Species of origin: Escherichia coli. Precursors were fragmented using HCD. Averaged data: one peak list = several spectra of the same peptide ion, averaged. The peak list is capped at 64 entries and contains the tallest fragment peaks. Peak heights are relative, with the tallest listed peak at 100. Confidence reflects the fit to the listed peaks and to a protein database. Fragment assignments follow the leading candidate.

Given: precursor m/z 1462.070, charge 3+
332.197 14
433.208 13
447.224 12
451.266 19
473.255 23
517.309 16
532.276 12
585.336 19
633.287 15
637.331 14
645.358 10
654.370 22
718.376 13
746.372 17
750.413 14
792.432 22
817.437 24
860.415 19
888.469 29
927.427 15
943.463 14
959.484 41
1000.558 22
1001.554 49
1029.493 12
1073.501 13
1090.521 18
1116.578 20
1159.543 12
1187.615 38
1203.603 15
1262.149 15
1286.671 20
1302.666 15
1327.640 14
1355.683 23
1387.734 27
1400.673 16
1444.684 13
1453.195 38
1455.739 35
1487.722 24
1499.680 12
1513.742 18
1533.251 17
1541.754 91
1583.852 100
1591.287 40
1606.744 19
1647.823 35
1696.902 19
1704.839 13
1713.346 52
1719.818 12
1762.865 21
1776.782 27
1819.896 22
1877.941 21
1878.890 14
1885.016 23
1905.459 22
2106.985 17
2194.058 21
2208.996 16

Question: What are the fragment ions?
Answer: 517.31 (y5), 654.37 (y6 +H), 817.44 (y7 +Y), 888.47 (y8 +A), 1001.55 (y9 +I), 1116.58 (y10 +D), 1187.62 (y11 +A), 1286.67 (y12 +V), 1387.73 (y13 +T), 1583.85 (y15 +PV), 792.43 (y15++), 1885.02 (y18 +STL), 1355.68 (y26++), 1455.74 (y28++ +SL), 1541.75 (y30++ +GD), 1591.29 (y31++ +V), 1647.82 (y32++ +L), 1713.35 (y33++ +M), 1819.90 (y35++ +NV), 332.20 (b3 +LFA), 447.22 (b4 +D), 633.29 (b6 +EG), 746.37 (b7 +L), 860.42 (b8 +N), 959.48 (b9 +V), 1090.52 (b10 +M), 1203.60 (b11 +L), 1302.67 (b12 +V), 637.33 (y6-NH3), 1533.25 (y30-NH3++), 1704.84 (y33-NH3++), 1073.50 (b10-NH3), 718.38 (a7)

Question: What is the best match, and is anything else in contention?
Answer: LFADEGLNVMLVGDSLGMTVQGHDSTLPVTVADIAYHTAAVR, firm

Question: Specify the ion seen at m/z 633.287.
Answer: m/z 633.287 is labelled b6, which refers to the first 6 residues (LFADEG), charge 1+.